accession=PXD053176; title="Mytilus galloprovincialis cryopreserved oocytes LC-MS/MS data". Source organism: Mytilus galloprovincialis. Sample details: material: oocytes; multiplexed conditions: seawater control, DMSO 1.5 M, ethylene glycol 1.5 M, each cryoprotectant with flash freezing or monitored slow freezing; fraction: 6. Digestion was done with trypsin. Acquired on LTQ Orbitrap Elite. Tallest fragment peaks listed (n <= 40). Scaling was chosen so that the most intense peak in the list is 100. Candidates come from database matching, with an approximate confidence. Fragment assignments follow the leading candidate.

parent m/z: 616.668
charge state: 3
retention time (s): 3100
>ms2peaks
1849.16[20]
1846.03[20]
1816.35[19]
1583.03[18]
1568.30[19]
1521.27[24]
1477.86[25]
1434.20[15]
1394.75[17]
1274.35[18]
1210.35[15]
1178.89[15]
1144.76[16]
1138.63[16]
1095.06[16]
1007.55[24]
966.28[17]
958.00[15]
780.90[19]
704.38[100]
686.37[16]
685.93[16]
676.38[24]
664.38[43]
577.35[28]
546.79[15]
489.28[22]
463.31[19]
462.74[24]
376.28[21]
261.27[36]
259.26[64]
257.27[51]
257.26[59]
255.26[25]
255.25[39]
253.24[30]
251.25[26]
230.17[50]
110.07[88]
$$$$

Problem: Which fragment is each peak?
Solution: imm H = 110.07, whole tag = 230.17, y1 = 376.28, b7-18^2+ = 462.74, y2 = 463.31, b3 = 489.28, y3 = 577.35, y4 = 664.38, a5 = 676.38, b5-18 = 686.37, b5 = 704.38, y7 = 1007.55

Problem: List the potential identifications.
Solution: [TMT6plex]-TASQSHTELSNSK[TMT6plex]
Conf.: high
Not ruled out: none in contention